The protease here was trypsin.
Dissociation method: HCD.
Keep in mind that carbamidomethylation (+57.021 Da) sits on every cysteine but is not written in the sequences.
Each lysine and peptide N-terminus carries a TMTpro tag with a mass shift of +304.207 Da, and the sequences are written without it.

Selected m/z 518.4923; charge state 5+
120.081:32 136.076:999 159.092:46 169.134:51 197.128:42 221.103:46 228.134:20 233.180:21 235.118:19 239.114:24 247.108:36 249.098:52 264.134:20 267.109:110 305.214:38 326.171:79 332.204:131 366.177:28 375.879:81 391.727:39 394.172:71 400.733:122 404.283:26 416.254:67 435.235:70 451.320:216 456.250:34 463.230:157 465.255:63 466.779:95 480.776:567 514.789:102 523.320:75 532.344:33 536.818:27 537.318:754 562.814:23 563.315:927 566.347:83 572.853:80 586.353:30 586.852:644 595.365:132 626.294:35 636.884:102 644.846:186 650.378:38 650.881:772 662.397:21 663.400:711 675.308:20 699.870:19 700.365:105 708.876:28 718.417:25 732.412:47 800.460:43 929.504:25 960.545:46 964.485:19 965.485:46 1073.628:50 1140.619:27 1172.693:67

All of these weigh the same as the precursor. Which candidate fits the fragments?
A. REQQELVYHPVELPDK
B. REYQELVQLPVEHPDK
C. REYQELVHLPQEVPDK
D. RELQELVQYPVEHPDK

Selected: D, RELQELVQYPVEHPDK. The counts of b and y ions that match are 5 for A, 12 for B, 4 for C and 22 for D.

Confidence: 0.99
Peak annotations: immonium Y (136.08) | internal PV-CO (169.13) | internal PV (197.13) | internal VQ (228.13) | internal HP (235.12) | internal EH-CO (239.11) | internal EH-H2O (249.10) | internal EH (267.11) | tag ion (305.21) | internal PVE (326.17) | y3^2+ (332.20) | internal VEH (366.18) | y7^3+ (375.88) | y4-H2O^2+ (391.73) | y4^2+ (400.73) | b4^2+ (416.25) | y1 (451.32) | y5-H2O^2+ (456.25) | internal PVEH (463.23) | y5^2+ (465.26) | b5^2+ (480.78) | y6^2+ (514.79) | b6^2+ (537.32) | y7^2+ (563.32) | y2 (566.35) | b7^2+ (586.85) | y8^2+ (644.85) | b8^2+ (650.88) | y3 (663.40) | internal PVEHPD (675.31) | y9-H2O^2+ (699.87) | y9-NH3^2+ (700.37) | y9^2+ (708.88) | b9^2+ (732.41) | y4 (800.46) | y5 (929.50) | b5 (960.55) | b6 (1073.63) | b7 (1172.69)